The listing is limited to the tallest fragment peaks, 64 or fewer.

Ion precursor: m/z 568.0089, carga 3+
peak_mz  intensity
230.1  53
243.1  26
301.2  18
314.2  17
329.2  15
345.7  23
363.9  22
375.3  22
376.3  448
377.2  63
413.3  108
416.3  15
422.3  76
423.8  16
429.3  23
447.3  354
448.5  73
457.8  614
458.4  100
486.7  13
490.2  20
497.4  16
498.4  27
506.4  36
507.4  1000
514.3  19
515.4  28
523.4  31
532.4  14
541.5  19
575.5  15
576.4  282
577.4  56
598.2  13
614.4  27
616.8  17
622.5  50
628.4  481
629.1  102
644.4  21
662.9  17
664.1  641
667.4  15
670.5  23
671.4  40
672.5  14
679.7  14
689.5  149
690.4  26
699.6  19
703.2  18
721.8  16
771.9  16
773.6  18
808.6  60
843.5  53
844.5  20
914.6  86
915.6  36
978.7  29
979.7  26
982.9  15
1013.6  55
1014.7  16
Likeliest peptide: (tmt)-TTNPTVAVLEAK(tmt) 99%
Molecular formula: C70[13C]8H134N16[15N]2O23
Matched intensity: 82%
Bond coverage: 6 of 11
Fragment assignments:
376.3,y_1
377.2,y_1 iso1
413.3,b_6-H2O++
422.3,b_6++
429.3,y_2-H2O
447.3,y_2
448.5,y_2 iso1
457.8,b_7++
498.4,b_8-H2O++
507.4,b_8++
576.4,y_3
577.4,y_3 iso1
628.4,b_10++
664.1,b_11++
671.4,y_4-H2O
672.5,y_4-H2O iso1
689.5,y_4
690.4,y_4 iso1
843.5,b_6
844.5,b_6 iso1
914.6,b_7
915.6,b_7 iso1
1013.6,b_8
1014.7,b_8 iso1

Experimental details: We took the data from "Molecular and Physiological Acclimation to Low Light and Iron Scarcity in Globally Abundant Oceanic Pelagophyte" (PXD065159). The biological material was derived from Pelagomonas calceolata. The study examines how the marine pelagophyte Pelagomonas calceolata acclimates to combined iron and light limitation. Cultures grown at high or low light and iron replete, deplete, or iron-resupplied were sampled at day and night for TMT-labelled proteomics, pooled into five TMT 10-plex sets with internal reference channels and fractionated by high-pH chromatography. Sample details: strain: CCMP1756; material: cells; medium: Aquil synthetic seawater; mixed conditions: iron replete, deplete and resupply at high and low light, day and night, plus pooled reference; fraction: 10. The sample was digested using trypsin. The instrument in this experiment was LTQ Orbitrap Velos; ions were fragmented by CID. Expect fragment mass errors of up to 0.5 m/z.